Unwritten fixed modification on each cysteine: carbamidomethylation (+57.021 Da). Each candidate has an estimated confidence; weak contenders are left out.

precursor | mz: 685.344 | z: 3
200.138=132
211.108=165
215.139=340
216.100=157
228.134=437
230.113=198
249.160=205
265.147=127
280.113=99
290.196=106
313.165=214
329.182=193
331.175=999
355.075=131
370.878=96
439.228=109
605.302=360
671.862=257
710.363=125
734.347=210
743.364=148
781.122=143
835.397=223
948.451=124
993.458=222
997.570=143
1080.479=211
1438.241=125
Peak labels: none made
ID: no peptide assigned
Measured neutral mass: 2053.010 Da

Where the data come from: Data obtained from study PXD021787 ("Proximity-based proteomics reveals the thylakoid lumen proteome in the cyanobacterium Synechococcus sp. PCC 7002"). The study's record names Synechococcus sp. and Picosynechococcus sp. PCC 7002. APEX2 proximity labelling was used to map the thylakoid lumen proteome of the cyanobacterium Synechococcus sp. PCC 7002. Biotinylated proteins from cells expressing lumen-targeted PsbU-APEX2 were compared with those from cells expressing cytoplasmic GFP-APEX2 (two independent samples each) by label-free proteomics. enzyme=trypsin. MS used: Q Exactive HF-X. Where isotope peaks gave a fragment's charge, it was converted to its singly charged m/z.